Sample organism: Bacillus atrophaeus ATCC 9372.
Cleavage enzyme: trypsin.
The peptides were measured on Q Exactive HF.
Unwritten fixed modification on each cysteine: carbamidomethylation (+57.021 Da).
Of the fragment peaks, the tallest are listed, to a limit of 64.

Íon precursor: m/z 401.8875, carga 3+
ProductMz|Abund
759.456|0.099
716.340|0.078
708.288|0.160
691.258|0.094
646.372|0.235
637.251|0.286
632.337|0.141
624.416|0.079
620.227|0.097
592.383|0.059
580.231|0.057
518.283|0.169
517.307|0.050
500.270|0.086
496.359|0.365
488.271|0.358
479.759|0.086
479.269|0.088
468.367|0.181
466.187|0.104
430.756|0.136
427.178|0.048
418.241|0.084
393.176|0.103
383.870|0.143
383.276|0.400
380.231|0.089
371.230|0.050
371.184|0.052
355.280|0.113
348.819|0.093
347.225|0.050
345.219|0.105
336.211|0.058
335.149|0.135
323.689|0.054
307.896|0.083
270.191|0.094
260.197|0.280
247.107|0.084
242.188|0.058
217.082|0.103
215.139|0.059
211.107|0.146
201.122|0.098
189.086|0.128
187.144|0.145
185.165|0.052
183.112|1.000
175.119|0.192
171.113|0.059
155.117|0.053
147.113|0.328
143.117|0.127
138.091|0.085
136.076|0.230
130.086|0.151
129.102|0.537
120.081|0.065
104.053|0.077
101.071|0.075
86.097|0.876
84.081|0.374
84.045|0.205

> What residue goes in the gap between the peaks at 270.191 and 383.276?
They sit 113.085 apart, and that matches leucine or isoleucine (L/I) (residue mass 113.084).

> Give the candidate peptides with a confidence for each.
RILIAGNMCR (prob. 99%)

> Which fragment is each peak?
{"y1": 175.119, "y2": 335.149, "y3": 466.187, "y4": 580.231, "y5": 637.251, "y6": 708.288, "b2": 270.191, "b3": 383.276, "b4": 496.359, "b6": 624.416, "y5-NH3": 620.227, "y6-NH3": 691.258, "a3": 355.280, "a4": 468.367, "immonium L/I": 86.097, "immonium M": 104.053}

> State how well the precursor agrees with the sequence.
The calculated m/z comes out at 401.8865, for an error of +2.5 ppm.

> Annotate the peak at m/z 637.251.
At m/z 637.251: y5, corresponding to the last 5 residues (GNMCR), charge 1+.

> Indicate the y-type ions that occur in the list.
y1, y2, y3, y4, y5 and y6.

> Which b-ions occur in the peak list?
b2, b3, b4 and b6.